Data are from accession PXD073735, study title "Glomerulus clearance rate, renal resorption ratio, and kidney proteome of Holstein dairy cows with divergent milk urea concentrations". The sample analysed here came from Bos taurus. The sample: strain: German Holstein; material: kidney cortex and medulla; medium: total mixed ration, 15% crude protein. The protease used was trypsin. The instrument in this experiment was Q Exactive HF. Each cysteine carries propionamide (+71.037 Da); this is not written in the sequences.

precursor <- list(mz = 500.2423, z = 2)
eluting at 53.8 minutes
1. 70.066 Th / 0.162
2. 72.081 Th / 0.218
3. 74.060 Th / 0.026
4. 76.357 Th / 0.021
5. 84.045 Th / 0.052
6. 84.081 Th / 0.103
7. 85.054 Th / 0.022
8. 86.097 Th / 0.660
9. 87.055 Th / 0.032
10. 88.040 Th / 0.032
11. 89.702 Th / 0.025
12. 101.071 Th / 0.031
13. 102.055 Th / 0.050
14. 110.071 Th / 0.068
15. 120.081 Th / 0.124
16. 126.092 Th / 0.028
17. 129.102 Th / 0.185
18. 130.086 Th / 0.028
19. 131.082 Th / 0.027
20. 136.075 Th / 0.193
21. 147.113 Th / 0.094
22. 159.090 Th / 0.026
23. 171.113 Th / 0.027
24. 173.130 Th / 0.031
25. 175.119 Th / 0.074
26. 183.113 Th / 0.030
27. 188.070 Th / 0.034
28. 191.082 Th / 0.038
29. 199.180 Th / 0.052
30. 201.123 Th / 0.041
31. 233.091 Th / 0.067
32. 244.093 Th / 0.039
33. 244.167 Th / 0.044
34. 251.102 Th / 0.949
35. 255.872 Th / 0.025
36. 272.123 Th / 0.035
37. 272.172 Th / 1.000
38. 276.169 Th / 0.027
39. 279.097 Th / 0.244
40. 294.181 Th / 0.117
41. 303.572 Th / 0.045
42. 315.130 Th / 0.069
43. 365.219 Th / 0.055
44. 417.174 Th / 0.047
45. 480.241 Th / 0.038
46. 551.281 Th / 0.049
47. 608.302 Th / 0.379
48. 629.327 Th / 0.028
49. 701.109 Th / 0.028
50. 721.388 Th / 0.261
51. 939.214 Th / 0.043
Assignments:
ion	m/z
imm. K-17	84.081
imm. L/I	86.097
a1	88.040
imm. F	120.081
y1-18	129.102
y1-17	130.086
imm. Y	136.075
y1	147.113
int LG	171.113
int GAD	244.093
a2	251.102
y2-18	276.169
b2	279.097
y2	294.181
int GADA	315.130
y3	365.219
y4	480.241
y5	551.281
y6	608.302
y7	721.388
First choice: DYLGADAFK 99%
Molecular formula: C46H66N10O15
Error: -0.9 ppm
Bond coverage: 7 of 8
Protein match: Aminopeptidase (ERAP1, A0AAA9S835)
Observed mass: 998.470 Da